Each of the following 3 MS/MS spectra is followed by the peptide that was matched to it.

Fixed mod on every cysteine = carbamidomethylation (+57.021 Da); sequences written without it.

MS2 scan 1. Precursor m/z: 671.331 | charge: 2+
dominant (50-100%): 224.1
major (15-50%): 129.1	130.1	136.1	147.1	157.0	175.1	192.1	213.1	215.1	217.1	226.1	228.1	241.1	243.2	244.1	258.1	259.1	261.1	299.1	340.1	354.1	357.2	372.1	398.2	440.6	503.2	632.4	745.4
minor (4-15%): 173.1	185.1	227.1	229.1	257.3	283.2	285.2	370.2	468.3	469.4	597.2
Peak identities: 147.1 (y1) | 261.1 (y2) | 503.2 (y4) | 632.4 (y5) | 745.4 (y6) | 241.1 (b2) | 340.1 (b3) | 468.3 (b4) | 597.2 (b5) | 129.1 (y1-H2O) | 243.2 (y2-H2O) | 244.1 (y2-NH3) | 357.2 (y3-NH3) | 213.1 (a2)
Peptide: [Dehydrated]-EEVQELEELNK [99%]
Modified residues: dehydration on the N-terminus
Bonds covered: 8 of 10
Order taken from the database: E1-E2, E8-L9

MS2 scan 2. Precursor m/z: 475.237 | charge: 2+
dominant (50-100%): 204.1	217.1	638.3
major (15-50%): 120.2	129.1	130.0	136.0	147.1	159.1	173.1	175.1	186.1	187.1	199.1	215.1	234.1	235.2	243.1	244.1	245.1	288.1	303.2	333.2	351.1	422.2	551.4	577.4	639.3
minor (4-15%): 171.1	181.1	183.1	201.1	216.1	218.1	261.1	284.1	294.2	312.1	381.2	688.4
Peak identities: 147.1 (y1) | 204.1 (y2) | 351.1 (y3) | 422.2 (y4) | 551.4 (y5) | 638.3 (y6) | 199.1 (b2) | 312.1 (b3) | 129.1 (y1-H2O) | 186.1 (y2-H2O) | 187.1 (y2-NH3) | 333.2 (y3-H2O) | 181.1 (b2-H2O) | 294.2 (b3-H2O) | 381.2 (b4-H2O) | 171.1 (a2) | 284.1 (a3) | 120.2 (imm(F)) | 639.3 (y6 isotope)
Peptide: [Ammonia-loss]-QSISEAFGK [99%]
Modified residues: ammonia loss on the N-terminus
Bonds covered: 7 of 8
Order taken from the database: Q1-S2

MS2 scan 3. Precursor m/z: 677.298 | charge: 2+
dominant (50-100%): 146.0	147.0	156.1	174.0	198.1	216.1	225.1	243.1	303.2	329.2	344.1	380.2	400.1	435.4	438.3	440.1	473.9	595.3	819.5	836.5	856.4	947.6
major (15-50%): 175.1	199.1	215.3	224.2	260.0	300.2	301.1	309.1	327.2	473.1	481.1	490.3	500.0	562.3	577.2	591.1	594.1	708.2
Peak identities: 156.1 (y1) | 243.1 (y2) | 380.2 (y3) | 595.3 (y5) | 708.2 (y6) | 836.5 (y7) | 174.0 (b1) | 303.2 (b2) | 146.0 (a1)
Peptide: [Acetyl]-MESQQLSQHSH [99%]
Modified residues: acetylation on the N-terminus
Bonds covered: 8 of 10
Order taken from the database: S3-Q4, S7-Q8

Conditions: The study's record names Saccharomyces cerevisiae and Caenorhabditis elegans. The study builds a yeast system in which growth reports SARS-CoV-2 main protease (Mpro) activity and uses it to find nirmatrelvir-resistant Mpro mutants. The proteomics part compares whole-cell proteomes of yeast expressing active Mpro against yeast expressing the catalytically inactive C145A mutant, with three independent cultures each. Yeast (BY4741 pdr5Δ) induced in SC-Ura with 2% galactose for 6 h; protein extraction, in-solution tryptic digestion, desalting; 600 ng peptides analysed by nanoLC C18 ESI-MS/MS on an Orbitrap Fusion Lumos in positive mode; label-free quantification. Run on Orbitrap Fusion Lumos. Fragment masses are of low resolution, good to about 0.5 m/z.